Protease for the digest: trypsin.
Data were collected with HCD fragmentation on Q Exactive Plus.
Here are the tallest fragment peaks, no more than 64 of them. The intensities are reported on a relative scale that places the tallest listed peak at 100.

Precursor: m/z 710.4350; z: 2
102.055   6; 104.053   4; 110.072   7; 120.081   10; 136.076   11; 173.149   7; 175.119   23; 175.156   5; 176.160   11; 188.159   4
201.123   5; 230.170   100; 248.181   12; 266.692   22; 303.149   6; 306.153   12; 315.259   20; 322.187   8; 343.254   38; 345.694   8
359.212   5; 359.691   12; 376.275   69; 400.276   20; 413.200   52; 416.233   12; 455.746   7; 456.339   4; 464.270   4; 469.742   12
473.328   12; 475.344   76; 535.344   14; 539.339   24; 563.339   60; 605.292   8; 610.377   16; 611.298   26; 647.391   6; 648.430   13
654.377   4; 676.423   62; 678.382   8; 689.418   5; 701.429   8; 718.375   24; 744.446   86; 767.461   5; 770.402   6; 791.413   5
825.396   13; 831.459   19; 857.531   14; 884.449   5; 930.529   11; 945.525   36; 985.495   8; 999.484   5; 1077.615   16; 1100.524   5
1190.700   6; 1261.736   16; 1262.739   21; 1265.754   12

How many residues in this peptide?
9 residues long.

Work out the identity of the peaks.
230.170 = tag ion; 744.446 = y5; 475.344 = y2; 376.275 = y1; 676.423 = b4; 563.339 = b3; 343.254 = b1; 945.525 = b7; 400.276 = b2; 315.259 = a1; 1077.615 = y8; 535.344 = a3; 857.531 = y6; 648.430 = a4; 136.076 = Y immonium; 701.429 = precursor-H2O²⁺; 647.391 = y4

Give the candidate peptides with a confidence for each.
[TMT6plex]-LGYLPGDVK[TMT6plex]
Reliability: secure, 99%
Could also be: none found

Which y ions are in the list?
y1, y2, y4, y5, y6 and y8.

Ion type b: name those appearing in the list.
b1, b2, b3, b4 and b7.

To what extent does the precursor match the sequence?
Against the calculated m/z of 710.4342, the error is +1.1 ppm.